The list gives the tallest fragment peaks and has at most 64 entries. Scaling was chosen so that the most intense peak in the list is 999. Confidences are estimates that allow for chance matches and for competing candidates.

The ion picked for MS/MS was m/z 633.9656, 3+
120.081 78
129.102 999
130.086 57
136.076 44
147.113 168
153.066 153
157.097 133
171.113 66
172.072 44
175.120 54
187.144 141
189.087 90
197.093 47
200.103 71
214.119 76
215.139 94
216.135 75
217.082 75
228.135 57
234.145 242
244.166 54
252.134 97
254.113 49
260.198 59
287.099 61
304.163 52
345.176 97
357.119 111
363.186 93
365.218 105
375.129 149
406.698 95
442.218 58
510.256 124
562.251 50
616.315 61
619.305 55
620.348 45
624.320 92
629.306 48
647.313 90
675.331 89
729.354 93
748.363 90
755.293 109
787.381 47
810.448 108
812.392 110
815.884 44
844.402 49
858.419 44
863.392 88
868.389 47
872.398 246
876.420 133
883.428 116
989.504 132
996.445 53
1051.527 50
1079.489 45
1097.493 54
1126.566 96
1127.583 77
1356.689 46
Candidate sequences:
1. [+43.0058]-IGGGDTTEHIQTHFESK - 0.80
2. [+43.0058]-LGGGDTTEHIQTHFESK - 0.20
Neutral mass: 1898.875 Da
Peak labels, taking the likeliest candidate:
immonium F: 120.081
a1: 129.102
y1-NH3: 130.086
y1: 147.113
b1: 157.097
internal GGG: 172.072
internal DT-CO: 189.087
b2: 214.119
y2-H2O: 216.135
internal DT: 217.082
y2: 234.145
internal GGGD: 287.099
y3-H2O: 345.176
y3: 363.186
y4: 510.256
y10-H2O++: 619.305
y5-H2O: 629.306
y5: 647.313
y12++: 729.354
y6: 748.363
y16-H2O++: 863.392
b16-H2O++: 868.389
y16++: 872.398
y7: 876.420
y8: 989.504
y9: 1126.566

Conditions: The sample material stems from Homo sapiens. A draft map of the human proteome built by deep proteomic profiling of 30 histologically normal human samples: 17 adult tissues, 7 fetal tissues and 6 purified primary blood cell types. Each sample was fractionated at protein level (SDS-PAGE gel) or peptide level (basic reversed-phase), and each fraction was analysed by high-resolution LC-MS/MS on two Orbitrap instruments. Experimental condition: clinical group: histologically normal; time: adult; material: monocytes; extract: basic reversed-phase peptide fractionation; method: basic reversed-phase fractionation, LTQ Orbitrap Elite; fraction: 20. Proteins were proteolysed with trypsin. Method used for fragmentation: HCD.